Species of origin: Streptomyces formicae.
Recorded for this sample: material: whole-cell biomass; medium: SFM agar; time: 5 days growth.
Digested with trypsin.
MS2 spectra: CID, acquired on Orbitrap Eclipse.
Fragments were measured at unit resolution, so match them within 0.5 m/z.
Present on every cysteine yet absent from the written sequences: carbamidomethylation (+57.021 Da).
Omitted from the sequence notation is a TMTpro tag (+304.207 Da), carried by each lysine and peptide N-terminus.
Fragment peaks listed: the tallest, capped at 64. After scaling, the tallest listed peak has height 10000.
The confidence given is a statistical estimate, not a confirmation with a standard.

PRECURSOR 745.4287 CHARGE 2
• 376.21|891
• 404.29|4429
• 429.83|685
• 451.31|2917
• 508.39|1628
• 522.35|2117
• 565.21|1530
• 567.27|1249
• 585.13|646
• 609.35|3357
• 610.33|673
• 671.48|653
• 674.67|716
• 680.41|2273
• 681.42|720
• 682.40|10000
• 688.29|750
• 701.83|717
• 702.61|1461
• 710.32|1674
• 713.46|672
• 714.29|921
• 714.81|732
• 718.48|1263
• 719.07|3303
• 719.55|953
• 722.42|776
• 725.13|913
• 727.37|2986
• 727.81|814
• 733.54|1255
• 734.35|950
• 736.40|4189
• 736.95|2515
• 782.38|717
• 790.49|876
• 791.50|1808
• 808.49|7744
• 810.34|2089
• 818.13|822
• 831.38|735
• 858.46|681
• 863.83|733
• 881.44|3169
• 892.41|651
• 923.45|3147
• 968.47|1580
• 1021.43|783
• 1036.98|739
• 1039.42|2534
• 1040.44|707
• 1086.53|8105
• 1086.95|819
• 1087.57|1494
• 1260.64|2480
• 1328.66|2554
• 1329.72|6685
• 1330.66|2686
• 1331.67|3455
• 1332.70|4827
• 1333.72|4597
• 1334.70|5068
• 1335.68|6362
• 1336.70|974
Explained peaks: 451.31 (y1 +K), 522.35 (y2 +A), 609.35 (y3 +S), 680.41 (y4 +A), 808.49 (y5 +Q), 923.45 (y6 +D), 1086.53 (y7 +Y), 404.29 (b1 +V), 567.27 (b2 +Y), 682.40 (b3 +D), 810.34 (b4 +Q), 881.44 (b5 +A), 968.47 (b6 +S), 1039.42 (b7 +A), 790.49 (y5-H2O), 791.50 (y5-NH3), 1021.43 (b7-H2O), 376.21 (a1), 782.38 (a4), 736.40 (precursor-H2O²⁺), 610.33 (y3 iso1), 681.42 (y4 iso1), 1040.44 (b7 iso1)
Peptide matches:
* VYDQASAK, probability 99%
Molecular formula: C54[13C]14H110N12[15N]4O20
Precursor mass error: -0.3 ppm
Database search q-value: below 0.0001
Protein: Maltose/maltodextrin ABC transporter, substrate binding periplasmic protein MalE (KY5_2223, A0A291Q685)
Protein positions: 243-250
Taxon: Streptomyces formicae
Precursor neutral mass: 1488.843 Da
Order not fixed by the main ion series: none